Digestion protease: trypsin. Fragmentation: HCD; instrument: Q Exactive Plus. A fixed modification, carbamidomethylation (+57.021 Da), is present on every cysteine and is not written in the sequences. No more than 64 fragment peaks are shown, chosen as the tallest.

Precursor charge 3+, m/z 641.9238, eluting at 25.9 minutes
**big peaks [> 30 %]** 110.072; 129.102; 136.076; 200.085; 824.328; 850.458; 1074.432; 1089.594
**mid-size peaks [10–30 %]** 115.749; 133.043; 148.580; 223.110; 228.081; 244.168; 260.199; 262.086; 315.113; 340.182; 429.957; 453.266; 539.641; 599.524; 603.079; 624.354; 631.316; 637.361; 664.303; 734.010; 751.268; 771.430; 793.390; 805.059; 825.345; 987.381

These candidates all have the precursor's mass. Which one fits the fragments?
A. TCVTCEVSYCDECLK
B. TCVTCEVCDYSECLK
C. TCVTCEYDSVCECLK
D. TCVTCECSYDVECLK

A fits best. Matched b and y ions: 7 for A, 4 for B, 3 for C and 3 for D.

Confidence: firm, 99%
Peak identities: 129.10 is y1-H2O, 133.04 is immonium C(cam), 136.08 is immonium Y, 260.20 is y2, 262.09 is b2, 664.30 is y5, 751.27 is b6, 824.33 is y6, 987.38 is y7, 1074.43 is y8